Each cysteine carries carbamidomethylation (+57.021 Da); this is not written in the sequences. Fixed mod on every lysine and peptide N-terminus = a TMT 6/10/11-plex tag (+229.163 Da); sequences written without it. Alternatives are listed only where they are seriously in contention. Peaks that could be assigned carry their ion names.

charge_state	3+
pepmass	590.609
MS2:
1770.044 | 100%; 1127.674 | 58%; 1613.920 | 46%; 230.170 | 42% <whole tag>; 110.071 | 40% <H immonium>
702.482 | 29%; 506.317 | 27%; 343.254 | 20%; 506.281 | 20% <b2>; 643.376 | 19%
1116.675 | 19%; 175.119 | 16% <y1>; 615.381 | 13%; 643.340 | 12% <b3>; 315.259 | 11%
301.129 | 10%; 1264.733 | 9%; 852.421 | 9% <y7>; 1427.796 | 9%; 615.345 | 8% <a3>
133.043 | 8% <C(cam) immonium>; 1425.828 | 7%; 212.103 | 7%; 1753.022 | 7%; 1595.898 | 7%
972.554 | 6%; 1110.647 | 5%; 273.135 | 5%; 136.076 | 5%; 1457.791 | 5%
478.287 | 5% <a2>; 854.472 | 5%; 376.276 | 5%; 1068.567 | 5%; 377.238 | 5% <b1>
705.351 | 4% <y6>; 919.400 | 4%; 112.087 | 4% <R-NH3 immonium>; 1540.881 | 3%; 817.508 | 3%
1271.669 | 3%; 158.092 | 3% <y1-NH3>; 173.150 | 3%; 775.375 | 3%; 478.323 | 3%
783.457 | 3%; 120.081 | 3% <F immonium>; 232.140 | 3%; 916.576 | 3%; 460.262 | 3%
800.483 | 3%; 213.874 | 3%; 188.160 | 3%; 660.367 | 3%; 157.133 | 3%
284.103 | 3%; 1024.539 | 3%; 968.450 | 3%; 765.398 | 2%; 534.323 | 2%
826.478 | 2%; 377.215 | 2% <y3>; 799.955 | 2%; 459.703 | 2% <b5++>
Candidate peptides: {"FEHCN[Deamidated]FNDVTTR": "80%"}
Neutral mass: 1768.805 Da

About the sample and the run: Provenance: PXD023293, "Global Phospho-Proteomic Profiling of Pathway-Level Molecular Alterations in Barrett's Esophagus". Sample species: Homo sapiens. For digestion, trypsin was used. The mass spectrometer used for acquisition was Q Exactive HF-X. These are deconvoluted peaks, so an ion of higher charge, the precursor included, can appear at its 1+ m/z.